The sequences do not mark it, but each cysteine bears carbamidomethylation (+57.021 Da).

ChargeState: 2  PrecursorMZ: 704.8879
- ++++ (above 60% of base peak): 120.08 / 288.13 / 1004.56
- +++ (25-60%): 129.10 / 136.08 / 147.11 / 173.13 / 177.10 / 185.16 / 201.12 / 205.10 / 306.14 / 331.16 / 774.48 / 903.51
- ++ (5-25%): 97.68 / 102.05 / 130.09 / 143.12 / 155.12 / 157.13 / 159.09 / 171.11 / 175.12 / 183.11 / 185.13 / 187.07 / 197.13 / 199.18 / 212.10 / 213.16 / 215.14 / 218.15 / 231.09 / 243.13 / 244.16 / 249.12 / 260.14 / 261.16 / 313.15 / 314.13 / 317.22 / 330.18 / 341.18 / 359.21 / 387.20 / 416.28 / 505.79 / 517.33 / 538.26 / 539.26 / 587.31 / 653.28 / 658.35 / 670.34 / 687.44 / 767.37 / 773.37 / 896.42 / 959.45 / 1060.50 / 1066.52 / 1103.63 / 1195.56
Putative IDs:
- GFTVTESGITVVAK (prob. 99%)
Modifications: none; Molecular formula: C63H105N15O21; Mass error: +0.2 ppm; Bonds covered: 9 of 13; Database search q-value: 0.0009; Order not fixed by the main ion series: G1-F2, E6-I9
Assigned peaks: y1 at 147.11, y2 at 218.15, y3 at 317.22, y4 at 416.28, y5 at 517.33, y9 at 903.51, y10 at 1004.56, y11 at 1103.63, b2 at 205.10, b3 at 306.14, y1-H2O at 129.10, y1-NH3 at 130.09, y2-NH3 at 201.12, b3-H2O at 288.13, b4-H2O at 387.20, a2 at 177.10, internal-GI-CO at 143.12, internal-GI at 171.11, internal-IT-H2O at 197.13, internal-IT at 215.14, internal-FT at 249.12, imm E at 102.05, imm F at 120.08

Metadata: Digestion was done with trypsin. The peptide ions were fragmented by HCD; the mass spectrometer was Q Exactive Plus.